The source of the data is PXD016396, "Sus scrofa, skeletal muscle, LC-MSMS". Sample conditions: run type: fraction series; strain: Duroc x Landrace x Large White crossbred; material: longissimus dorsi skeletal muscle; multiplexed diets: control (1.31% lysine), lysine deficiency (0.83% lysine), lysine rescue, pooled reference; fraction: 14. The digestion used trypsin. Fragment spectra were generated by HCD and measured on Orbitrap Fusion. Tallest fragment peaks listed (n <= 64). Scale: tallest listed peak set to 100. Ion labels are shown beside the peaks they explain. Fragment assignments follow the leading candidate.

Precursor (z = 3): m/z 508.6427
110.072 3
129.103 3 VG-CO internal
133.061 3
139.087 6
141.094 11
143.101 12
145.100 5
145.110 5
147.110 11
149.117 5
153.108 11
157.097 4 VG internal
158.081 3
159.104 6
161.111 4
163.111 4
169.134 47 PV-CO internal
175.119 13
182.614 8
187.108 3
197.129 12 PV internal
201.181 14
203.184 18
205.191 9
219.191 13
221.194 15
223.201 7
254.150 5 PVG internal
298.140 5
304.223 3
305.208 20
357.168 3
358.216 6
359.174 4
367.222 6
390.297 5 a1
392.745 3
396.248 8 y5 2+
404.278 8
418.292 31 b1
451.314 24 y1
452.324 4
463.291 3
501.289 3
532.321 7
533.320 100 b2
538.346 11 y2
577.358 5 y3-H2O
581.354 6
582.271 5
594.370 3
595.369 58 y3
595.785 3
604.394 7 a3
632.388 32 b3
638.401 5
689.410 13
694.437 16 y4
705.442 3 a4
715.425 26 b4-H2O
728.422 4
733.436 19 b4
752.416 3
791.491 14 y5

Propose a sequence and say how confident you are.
{"(itraq8)-IDVTPVGSK(itraq8)": "99%"}

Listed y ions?
y1, y2, y3, y4 and y5.